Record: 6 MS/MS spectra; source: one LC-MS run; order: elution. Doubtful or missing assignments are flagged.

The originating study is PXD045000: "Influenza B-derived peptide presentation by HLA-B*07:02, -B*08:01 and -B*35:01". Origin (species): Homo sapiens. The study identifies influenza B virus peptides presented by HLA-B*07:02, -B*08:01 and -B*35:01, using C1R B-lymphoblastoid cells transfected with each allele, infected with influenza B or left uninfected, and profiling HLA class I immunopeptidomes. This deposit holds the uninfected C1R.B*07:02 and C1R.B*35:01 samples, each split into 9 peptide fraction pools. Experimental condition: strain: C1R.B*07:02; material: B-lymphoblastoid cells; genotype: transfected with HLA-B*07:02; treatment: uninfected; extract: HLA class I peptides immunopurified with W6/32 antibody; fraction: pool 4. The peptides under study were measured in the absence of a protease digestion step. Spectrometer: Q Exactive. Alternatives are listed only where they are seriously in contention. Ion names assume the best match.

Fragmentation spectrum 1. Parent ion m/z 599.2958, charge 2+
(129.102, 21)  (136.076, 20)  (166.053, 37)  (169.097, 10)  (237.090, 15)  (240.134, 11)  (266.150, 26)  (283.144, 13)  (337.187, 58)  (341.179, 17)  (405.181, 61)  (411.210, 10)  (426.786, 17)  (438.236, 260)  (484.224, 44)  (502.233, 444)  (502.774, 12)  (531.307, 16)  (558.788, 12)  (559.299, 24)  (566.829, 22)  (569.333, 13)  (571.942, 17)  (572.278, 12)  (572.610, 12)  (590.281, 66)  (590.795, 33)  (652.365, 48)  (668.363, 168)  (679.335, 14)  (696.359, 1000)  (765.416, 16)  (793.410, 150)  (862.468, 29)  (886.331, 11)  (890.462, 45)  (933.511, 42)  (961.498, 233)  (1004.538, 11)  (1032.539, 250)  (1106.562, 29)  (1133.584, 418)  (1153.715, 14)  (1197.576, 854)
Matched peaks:
  166.053 y(1)
  169.097 b(2)
  237.090 y(2)
  240.134 PAA internal
  266.150 PPA internal
  337.187 PPAA internal
  341.179 y(4)-CH4SO
  405.181 y(4)
  438.236 y(5)-CH4SO
  502.233 y(5)
  531.307 a(5)
  559.299 b(5)
  668.363 a(6)
  679.335 b(6)-NH3
  696.359 b(6)
  765.416 a(7)
  793.410 b(7)
  862.468 a(8)
  890.462 b(8)
  933.511 a(9)
  961.498 b(9)
  1004.538 a(10)
  1032.539 b(10)
  1197.576 p
Best hit: APRSFHPPAAM[Oxidation], very strong
Modifications: oxidation on M11; Theoretical neutral mass: 1196.5761 Da; Precursor error: +0.8 ppm; Matched intensity: 82%; Backbone bonds with an ion: 7 of 10; Residues the ladder does not order: A1-P2, R3-F5

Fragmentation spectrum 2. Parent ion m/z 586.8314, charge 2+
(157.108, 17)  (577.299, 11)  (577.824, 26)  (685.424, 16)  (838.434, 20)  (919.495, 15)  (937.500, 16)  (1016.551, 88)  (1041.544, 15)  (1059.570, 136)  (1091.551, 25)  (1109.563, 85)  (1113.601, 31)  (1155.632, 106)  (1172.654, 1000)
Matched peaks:
  577.824 p-H2O++
  838.434 b(7)-NH3
  919.495 y(8)
  937.500 b(8)-NH3
  1016.551 y(9)
  1041.544 b(9)
  1172.654 p
Best hit: RPPYNRAVSL, strong
Modifications: none; Theoretical neutral mass: 1171.6462 Da; Precursor error: +1.8 ppm; Matched intensity: 73%; Backbone bonds with an ion: 3 of 9; Residues the ladder does not order: P3-S9

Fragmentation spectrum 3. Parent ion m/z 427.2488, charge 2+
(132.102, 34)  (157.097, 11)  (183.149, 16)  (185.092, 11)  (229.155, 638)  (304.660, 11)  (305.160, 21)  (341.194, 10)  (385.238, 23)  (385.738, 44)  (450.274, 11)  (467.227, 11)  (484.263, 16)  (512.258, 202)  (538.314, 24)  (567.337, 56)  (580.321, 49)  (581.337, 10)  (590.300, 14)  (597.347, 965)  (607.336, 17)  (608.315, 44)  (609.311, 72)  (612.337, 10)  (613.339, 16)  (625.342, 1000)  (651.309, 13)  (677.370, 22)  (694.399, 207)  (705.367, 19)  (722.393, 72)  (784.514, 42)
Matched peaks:
  132.102 y(1)
  157.097 a(2)
  185.092 b(2)
  229.155 y(2)
  304.660 b(6)-NH3++
  341.194 b(3)
  484.263 a(5)
  512.258 b(5)
  538.314 PRGNL internal
  597.347 a(6)
  607.336 b(6)-H2O
  608.315 b(6)-NH3
  625.342 b(6)
  694.399 a(7)
  705.367 b(7)-NH3
  722.393 b(7)
Best hit: SPRGNLPL, moderate or RPSGNLPL, very weak
More than one peptide fits the precursor and some of the fragments.

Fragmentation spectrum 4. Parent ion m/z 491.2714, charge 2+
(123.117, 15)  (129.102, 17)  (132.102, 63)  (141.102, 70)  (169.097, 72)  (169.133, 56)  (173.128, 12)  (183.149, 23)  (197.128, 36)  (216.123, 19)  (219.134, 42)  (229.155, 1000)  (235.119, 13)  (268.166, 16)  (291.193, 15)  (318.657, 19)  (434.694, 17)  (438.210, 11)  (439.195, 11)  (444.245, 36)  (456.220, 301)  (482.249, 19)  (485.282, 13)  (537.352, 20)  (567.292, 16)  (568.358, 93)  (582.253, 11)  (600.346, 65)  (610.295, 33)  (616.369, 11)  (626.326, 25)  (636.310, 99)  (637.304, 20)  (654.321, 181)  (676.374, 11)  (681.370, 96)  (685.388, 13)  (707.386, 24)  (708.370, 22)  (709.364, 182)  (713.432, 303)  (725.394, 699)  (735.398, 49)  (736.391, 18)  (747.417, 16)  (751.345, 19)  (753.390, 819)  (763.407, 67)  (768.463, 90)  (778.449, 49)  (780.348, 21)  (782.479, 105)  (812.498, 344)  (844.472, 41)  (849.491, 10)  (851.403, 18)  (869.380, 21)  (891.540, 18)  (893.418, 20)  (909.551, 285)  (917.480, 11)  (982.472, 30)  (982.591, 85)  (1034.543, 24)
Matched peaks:
  132.102 y(1)
  169.133 VP-CO internal
  197.128 VP internal
  229.155 y(2)
  318.657 b(6)-H2O++
  438.210 b(4)-H2O
  439.195 b(4)-NH3
  456.220 b(4)
  626.326 a(6)
  636.310 b(6)-H2O
  654.321 b(6)
  725.394 a(7)
  753.390 b(7)
Best hit: RPSDPTVPL, very strong
Modifications: none; Theoretical neutral mass: 980.5291 Da; Precursor error: -0.9 ppm; Matched intensity: 55%; Backbone bonds with an ion: 4 of 8; Residues the ladder does not order: R1-D4, P5-T6

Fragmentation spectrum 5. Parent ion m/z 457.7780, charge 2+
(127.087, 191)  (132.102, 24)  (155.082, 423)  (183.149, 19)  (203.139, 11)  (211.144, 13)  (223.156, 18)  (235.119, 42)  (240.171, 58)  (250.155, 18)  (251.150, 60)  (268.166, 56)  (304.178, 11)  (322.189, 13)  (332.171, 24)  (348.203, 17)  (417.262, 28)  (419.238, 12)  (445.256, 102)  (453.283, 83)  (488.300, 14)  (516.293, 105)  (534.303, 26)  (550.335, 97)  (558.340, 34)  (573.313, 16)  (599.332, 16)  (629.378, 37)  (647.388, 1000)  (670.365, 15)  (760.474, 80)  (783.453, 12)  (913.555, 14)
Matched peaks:
  127.087 a(2)
  132.102 y(1)
  155.082 b(2)
  183.149 PL-CO internal
  203.139 y(2)
  211.144 PL internal
  223.156 HL-CO internal
  235.119 PH internal
  240.171 a(3)
  250.155 b(3)-H2O
  251.150 HL internal
  268.166 b(3)
  322.189 HLA internal
  332.171 PPH internal
  348.203 PHL internal
  419.238 PHLA internal
  445.256 LPPH internal
  453.283 y(4)
  516.293 PPHLA internal
  550.335 y(5)
  599.332 b(6)
  647.388 y(6)
  760.474 y(7)
  783.453 b(8)
Best hit: GPLPPHLAL, very strong
Modifications: none; Theoretical neutral mass: 913.5385 Da; Precursor error: +3.2 ppm; Matched intensity: 93%; Backbone bonds with an ion: 7 of 8; Residues the ladder does not order: G1-P2

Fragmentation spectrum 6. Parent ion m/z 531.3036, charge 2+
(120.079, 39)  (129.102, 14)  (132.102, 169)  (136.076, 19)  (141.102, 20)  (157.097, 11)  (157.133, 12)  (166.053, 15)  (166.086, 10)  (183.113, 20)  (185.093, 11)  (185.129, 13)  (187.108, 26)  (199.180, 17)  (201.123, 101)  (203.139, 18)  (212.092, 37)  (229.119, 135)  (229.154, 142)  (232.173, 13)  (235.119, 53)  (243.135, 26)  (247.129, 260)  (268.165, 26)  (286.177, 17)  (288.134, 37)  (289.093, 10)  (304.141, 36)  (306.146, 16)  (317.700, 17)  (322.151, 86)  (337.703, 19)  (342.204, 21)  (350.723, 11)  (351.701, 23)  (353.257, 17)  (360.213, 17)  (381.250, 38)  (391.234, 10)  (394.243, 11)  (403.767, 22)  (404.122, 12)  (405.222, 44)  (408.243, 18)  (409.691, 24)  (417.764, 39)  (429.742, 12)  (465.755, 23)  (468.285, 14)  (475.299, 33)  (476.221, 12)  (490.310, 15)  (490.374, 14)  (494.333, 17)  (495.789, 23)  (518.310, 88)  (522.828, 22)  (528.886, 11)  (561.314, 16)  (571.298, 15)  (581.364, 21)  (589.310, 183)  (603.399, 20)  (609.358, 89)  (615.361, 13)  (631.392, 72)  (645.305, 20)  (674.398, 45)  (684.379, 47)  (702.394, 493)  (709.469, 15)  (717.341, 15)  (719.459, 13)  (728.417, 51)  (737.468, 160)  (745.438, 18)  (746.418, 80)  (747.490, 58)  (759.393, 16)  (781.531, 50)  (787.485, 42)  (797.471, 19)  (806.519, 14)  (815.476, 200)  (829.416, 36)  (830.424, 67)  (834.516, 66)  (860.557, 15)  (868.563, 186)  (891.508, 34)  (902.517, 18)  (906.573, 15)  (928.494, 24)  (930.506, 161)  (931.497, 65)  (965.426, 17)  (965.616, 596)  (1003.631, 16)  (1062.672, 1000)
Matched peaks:
  132.102 y(1)
  157.097 a(2)
  185.093 b(2)
  229.119 y(2)-H2O
  247.129 y(2)
  268.165 PGL internal
  304.141 b(3)-H2O
  322.151 b(3)
  342.204 y(3)-H2O
  351.701 b(7)++
  360.213 y(3)
  381.250 PGLL internal
  405.222 HPGL internal
  408.243 b(8)++
  465.755 b(9)++
  476.221 b(5)
  494.333 PGLLL internal
  561.314 a(6)
  571.298 b(6)-H2O
  589.310 b(6)
  609.358 PGLLLD internal
  615.361 PHPGLL internal
  674.398 a(7)
  684.379 b(7)-H2O
  702.394 b(7)
  787.485 a(8)
  797.471 b(8)-H2O
  815.476 b(8)
  902.517 a(9)
  930.506 b(9)
Best hit: SPHPGLLLDL, very strong
Modifications: none; Theoretical neutral mass: 1060.5917 Da; Precursor error: +0.9 ppm; Matched intensity: 37%; Backbone bonds with an ion: 7 of 9; Residues the ladder does not order: S1-P2, P4-G5